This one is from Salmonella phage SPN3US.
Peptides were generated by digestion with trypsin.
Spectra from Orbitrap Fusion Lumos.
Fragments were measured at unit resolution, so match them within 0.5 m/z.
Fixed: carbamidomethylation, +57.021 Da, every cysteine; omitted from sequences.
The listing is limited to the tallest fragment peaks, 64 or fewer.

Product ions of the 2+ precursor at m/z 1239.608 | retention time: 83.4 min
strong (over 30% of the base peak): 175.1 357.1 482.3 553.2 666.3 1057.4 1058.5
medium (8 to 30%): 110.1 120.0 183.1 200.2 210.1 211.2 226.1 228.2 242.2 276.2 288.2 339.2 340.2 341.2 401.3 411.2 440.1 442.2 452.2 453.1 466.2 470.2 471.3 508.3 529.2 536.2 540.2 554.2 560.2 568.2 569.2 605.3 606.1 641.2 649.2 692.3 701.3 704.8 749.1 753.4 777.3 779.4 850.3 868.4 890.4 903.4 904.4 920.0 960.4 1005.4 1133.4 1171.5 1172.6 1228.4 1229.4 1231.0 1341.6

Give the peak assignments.
120.0 (imm. F) | 175.1 (y1) | 200.2 (a2) | 210.1 (b2-H2O) | 211.2 (b2-NH3) | 228.2 (b2) | 288.2 (y2) | 339.2 (b3-H2O) | 357.1 (b3) | 401.3 (y3) | 442.2 (a4) | 452.2 (b4-H2O) | 453.1 (b4-NH3) | 470.2 (b4) | 529.2 (y5) | 692.3 (y6) | 701.3 (b6-NH3) | 749.1 (y7) | 890.4 (b8) | 903.4 (y9) | 904.4 (y9+i) | 960.4 (y10 or b9-NH3) | 1057.4 (y11) | 1171.5 (y12) | 1228.4 (y13) | 1341.6 (y14)

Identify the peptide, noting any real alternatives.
{"QVEIFTDGSCLGNPGPGGYGAILR": "99%"}

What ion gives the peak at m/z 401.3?
Ion y3 is the peak at m/z 401.3: the last 3 residues (ILR), charge 1+.

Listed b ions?
b2, b3, b4 and b8.

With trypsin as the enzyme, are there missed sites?
None present.